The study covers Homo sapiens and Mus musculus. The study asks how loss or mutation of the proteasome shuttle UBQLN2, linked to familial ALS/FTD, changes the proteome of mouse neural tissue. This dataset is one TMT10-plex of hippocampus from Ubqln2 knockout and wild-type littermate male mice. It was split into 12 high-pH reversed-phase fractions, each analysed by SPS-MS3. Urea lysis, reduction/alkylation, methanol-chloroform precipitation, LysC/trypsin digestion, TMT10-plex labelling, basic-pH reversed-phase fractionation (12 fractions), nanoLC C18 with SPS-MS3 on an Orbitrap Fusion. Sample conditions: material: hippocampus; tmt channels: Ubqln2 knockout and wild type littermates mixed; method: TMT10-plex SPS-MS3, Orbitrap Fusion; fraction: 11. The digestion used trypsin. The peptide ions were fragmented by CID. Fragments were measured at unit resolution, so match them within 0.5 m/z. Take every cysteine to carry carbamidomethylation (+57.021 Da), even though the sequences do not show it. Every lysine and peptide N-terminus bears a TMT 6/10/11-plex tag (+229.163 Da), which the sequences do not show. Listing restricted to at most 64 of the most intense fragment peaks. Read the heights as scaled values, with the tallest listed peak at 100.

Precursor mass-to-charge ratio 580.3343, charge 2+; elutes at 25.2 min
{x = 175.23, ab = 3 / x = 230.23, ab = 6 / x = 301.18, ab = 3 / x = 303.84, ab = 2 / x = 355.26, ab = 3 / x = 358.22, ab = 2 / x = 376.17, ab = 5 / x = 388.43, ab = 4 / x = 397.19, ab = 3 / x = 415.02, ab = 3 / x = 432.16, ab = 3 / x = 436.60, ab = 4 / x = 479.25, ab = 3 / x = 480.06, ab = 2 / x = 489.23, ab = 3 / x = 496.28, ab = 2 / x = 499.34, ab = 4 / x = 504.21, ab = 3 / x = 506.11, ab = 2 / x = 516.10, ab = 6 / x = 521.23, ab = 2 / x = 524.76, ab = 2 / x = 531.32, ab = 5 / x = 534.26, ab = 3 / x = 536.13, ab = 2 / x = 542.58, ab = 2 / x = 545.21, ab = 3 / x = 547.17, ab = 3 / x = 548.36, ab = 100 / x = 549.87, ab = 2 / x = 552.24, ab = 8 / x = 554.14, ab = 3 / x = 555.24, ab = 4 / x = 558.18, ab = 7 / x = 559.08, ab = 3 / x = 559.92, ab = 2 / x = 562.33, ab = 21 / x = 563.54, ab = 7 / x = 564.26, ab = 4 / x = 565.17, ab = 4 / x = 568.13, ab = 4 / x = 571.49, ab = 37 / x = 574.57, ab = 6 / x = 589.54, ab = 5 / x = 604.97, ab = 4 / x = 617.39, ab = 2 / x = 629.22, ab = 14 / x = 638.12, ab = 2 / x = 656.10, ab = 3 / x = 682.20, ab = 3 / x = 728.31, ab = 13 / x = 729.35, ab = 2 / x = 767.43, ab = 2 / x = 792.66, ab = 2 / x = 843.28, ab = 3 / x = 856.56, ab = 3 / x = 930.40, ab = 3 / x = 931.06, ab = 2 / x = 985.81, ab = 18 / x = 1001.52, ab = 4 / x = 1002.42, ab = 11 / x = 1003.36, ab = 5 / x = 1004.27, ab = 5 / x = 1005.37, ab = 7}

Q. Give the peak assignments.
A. y1 (175.23) | y3 (432.16) | y4 (531.32) | b3 (516.10) | b4 (629.22) | b5 (728.31) | b6 (856.56) | b3-17 (499.34) | p-18^2 (571.49) | b5 13C (729.35)

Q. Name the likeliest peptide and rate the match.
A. SAQLVQER - 0.99

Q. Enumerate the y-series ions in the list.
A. y1, y3 and y4.